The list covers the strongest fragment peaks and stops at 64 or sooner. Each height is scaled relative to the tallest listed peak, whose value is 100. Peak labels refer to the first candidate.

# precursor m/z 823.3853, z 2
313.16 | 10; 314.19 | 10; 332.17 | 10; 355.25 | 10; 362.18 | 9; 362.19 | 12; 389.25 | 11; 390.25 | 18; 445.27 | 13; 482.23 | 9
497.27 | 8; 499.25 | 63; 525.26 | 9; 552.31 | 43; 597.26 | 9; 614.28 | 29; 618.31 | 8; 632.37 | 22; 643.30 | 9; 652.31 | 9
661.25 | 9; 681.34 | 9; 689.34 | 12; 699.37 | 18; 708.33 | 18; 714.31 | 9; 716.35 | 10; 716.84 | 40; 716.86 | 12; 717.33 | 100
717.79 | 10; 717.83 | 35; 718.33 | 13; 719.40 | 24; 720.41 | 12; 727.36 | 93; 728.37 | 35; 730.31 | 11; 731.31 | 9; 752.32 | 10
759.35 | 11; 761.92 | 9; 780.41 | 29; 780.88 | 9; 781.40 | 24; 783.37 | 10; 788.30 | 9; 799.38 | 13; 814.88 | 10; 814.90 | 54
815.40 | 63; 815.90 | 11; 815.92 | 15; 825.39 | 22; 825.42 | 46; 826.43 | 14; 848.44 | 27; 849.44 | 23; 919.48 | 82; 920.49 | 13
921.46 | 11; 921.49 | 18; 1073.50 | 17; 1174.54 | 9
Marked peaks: b7 727.36; y8 919.48; b5 499.25; b7 13C 728.37; b8-H2O 780.41; b6 614.28; y7 848.44; y6 719.40; y5 632.37; a7 699.37; y3 390.25; y8 13C 920.49; y6 13C 720.41; b3 314.19; b6-NH3 597.26; b5-NH3 482.23
Proposed peptide: SPENADIAESEINTR 99%
Formula: C66H108N20O29; Theoretical neutral mass: 1644.7591 Da; Intensity explained: 36%; Backbone bonds with an ion: 8 of 14; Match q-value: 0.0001; Observed mass: 1644.756 Da; Order taken from the database: S1-E3, N4-A5, E11-I12, N13-R15

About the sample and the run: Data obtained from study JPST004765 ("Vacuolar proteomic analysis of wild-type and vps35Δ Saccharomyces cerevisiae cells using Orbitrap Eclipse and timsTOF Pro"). Sample origin: Saccharomyces cerevisiae. Sample details: strain: BY4741; material: isolated vacuoles; genotype: vps35 deletion; time: stationary phase. Proteolysis: trypsin. Fragment m/z values are accurate only to about 0.5.